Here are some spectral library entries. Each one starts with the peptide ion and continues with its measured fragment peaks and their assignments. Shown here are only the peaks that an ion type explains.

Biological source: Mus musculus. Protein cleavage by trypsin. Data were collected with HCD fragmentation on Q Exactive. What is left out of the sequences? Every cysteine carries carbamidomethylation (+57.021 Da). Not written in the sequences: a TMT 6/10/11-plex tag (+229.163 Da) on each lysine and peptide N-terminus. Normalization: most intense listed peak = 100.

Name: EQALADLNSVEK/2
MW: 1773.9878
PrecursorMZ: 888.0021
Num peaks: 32
230.1703 100 tag ion
331.2179 20 a1
359.2128 43 b1
376.2759 51 y1
459.2761 9 a2
487.2721 47 b2
487.3078 4 y2-H2O
505.3186 25 y2
530.3144 18 a3
558.3091 49 b3
604.3871 11 y3
643.3980 9 a4
671.3924 28 b4
691.4211 13 y4
742.4302 13 b5
788.4399 3 y5-NH3
805.4618 10 y5
857.4562 43 b6
879.0005 4 parent-H2O++
879.4916 7 parent-NH3++
918.5466 22 y6
970.5400 9 b7
1033.5734 9 y7
1084.5880 5 b8
1104.6125 9 y8
1153.6014 3 b9-H2O
1171.6123 3 b9
1172.6201 3 b9 13C
1217.6920 3 y9
1218.6973 3 y9 13C
1288.7328 4 y10
1399.7336 3 b11
Conf.: very high, 99%

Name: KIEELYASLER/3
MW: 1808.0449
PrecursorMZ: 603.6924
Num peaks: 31
102.0556 13 Imm-E
112.0874 11 Imm-R-NH3
136.0759 41 Imm-Y
158.0925 21 y1-NH3
173.1286 9 internal-SL-CO
175.1193 89 y1
201.1239 10 internal-SL
215.1392 6 internal-IE-CO
230.1706 100 tag ion
243.1337 6 internal-IE
287.1339 5 y2-NH3
294.2177 29 b1++
304.1617 6 y2
400.2182 4 y3-NH3
415.2819 37 b3++
479.8031 85 b4++
504.2776 11 y4
536.3455 70 b5++
575.3148 15 y5
587.4293 9 b1
598.0181 5 parent-NH3+++
617.8754 44 b6++
653.3955 34 b7++
687.9033 30 b8-H2O++
696.9118 16 b8++
738.3793 16 y6
851.4664 18 y7
958.6006 6 b4
980.5051 11 y8
1109.5485 6 y9
1222.6321 14 y10
Conf.: very high, 99%

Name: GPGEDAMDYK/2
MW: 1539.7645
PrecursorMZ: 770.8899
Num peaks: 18
136.0758 2 Imm-Y
230.1704 100 tag ion
259.1970 11 a1
284.1244 3 internal-PGE
287.1918 23 b1
376.2759 38 y1
399.1504 4 internal-PGED
441.2666 2 b3
539.3397 64 y2
542.3137 4 a4
570.3087 10 b4
654.3684 6 y3
685.3351 32 b5
756.3741 4 b6
856.4439 14 y5
887.4145 5 b7
1002.4391 23 b8
1254.5864 2 y9
Conf.: very high, 99%

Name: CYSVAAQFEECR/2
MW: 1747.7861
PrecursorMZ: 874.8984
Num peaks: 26
112.0871 6 Imm-R-NH3
120.0809 11 Imm-F
136.0757 34 Imm-Y
158.0927 11 y1-NH3
175.1189 18 y1
230.1702 100 tag ion
318.1235 10 y2-NH3
335.1495 32 y2
362.2055 28 a1
390.2009 23 b1
464.1919 8 y3
525.2679 7 a2
553.2651 14 b2
612.3000 6 a3
622.2852 9 b3-H2O
640.2946 24 b3
711.3692 8 a4
739.3660 16 b4
810.3993 18 b5
881.4377 12 b6
1009.4969 10 b7
1010.4312 9 y8
1109.5073 4 y9
1196.5406 4 y10
1359.5948 4 y11
1360.5997 6 y11 13C
Conf.: very high, 99%

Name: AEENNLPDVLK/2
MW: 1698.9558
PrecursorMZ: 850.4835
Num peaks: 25
102.0554 3 Imm-E
213.0875 6 internal-PD
230.1704 100 tag ion
273.2126 10 a1
301.2073 17 b1
312.1563 6 internal-PDV
376.2759 61 y1
402.2565 4 a2
430.2505 20 b2
489.3600 18 y2
531.2985 7 a3
559.2921 11 b3
562.3394 9 y8-H2O++
588.4286 30 y3
673.3331 10 b4
691.3831 6 y10-H2O++
759.3817 5 a5
787.3781 29 b5
800.5077 29 y5
841.9722 8 parent-NH3++
872.4681 10 a6
900.4641 20 b6
913.5901 3 y6
1095.5210 4 b8-NH3
1112.5432 9 b8
Conf.: very high, 99%